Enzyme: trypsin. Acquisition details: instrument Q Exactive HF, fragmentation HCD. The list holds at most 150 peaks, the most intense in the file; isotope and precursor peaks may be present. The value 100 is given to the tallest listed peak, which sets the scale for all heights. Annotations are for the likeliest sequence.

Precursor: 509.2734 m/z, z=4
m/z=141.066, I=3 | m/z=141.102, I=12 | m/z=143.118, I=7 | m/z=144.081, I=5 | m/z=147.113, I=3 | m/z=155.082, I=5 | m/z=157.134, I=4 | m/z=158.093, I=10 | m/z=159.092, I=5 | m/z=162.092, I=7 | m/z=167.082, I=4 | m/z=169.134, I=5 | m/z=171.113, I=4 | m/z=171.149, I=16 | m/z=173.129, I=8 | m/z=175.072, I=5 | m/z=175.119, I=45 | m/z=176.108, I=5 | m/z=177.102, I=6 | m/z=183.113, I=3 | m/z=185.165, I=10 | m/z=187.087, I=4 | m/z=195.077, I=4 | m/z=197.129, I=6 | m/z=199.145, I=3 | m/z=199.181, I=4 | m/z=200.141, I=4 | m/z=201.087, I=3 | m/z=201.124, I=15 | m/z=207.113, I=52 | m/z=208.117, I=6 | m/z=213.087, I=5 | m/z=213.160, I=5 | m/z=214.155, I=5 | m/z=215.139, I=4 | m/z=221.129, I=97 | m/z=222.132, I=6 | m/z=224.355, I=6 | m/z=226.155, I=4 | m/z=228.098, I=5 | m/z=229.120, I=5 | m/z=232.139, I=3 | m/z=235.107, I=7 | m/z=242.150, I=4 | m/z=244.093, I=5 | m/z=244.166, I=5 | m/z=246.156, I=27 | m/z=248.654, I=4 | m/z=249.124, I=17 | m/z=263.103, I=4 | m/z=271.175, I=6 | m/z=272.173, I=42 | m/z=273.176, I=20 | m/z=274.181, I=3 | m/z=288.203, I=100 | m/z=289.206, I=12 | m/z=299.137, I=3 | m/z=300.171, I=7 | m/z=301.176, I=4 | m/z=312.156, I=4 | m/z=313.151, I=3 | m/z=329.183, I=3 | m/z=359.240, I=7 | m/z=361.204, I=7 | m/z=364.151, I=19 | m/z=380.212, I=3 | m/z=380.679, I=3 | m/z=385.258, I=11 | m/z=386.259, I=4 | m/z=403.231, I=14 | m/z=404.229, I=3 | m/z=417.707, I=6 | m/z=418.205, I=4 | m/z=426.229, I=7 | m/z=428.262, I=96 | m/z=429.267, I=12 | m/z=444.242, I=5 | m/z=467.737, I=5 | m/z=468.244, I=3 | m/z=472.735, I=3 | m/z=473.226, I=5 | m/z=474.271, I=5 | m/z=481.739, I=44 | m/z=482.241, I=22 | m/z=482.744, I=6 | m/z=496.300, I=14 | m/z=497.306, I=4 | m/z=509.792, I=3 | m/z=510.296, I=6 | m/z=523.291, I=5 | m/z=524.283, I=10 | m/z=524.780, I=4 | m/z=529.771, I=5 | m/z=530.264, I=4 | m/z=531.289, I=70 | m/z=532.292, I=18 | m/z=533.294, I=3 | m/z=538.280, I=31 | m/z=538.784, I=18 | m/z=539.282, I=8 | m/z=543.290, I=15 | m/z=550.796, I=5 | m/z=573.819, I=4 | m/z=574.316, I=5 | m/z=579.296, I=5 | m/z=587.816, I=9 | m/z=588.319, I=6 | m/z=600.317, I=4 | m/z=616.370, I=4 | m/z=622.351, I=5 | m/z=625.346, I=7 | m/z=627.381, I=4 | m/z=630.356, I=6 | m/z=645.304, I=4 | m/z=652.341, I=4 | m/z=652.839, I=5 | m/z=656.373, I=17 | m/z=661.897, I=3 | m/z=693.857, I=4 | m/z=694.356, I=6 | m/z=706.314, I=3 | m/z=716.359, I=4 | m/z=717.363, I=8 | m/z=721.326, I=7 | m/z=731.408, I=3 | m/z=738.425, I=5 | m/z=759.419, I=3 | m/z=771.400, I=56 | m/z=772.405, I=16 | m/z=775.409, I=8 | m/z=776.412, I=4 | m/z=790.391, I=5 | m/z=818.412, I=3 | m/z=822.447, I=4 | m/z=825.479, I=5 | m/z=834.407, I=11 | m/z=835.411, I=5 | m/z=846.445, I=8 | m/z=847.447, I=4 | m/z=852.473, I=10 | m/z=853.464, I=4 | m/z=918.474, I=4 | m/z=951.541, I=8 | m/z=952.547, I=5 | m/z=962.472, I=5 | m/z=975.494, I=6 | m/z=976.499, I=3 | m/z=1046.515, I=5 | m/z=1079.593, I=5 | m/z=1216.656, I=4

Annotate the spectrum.
175.119: y1 | 288.203: y2 | 403.231: y3 | 474.271: y4 | 531.289: y5 | 630.356: y6 | 731.408: y7 | 226.155: b2 | 721.326: b6 | 834.407: b7 | 417.707: b7^2 | 962.472: b8 | 481.739: b8^2 | 538.280: b9^2 | 587.816: b10^2 | 652.341: b11^2 | 158.093: y1-NH3 | 271.175: y2-NH3 | 472.735: b8-H2O^2 | 473.226: b8-NH3^2 | 529.771: b9-NH3^2 | 579.296: b10-NH3^2 | 693.857: b12-H2O^2 | 244.093: int. GAD | 329.183: int. TVGA | 706.314: int. PENDHL | 289.206: y2 isotope | 418.205: b7^2 isotope | 482.241: b8^2 isotope | 482.744: b8^2 2nd isotope | 532.292: y5 isotope | 533.294: y5 2nd isotope | 538.784: b9^2 isotope | 539.282: b9^2 2nd isotope | 588.319: b10^2 isotope | 652.839: b11^2 isotope | 694.356: b12-H2O^2 isotope | 835.411: b7 isotope

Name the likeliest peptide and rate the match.
KPENDHLQLVETVGADIR - very high, 99%
Further peaks fit a co-eluting peptide: VVPPGTGIVHQVNIEHLAR [z=4] - 199.145: b2 | 246.156: y2 | 359.240: y3 | 496.300: y4 | 625.346: y5 | 738.425: y6 | 852.473: y7 | 951.541: y8 | 1079.593: y9 | 1216.656: y10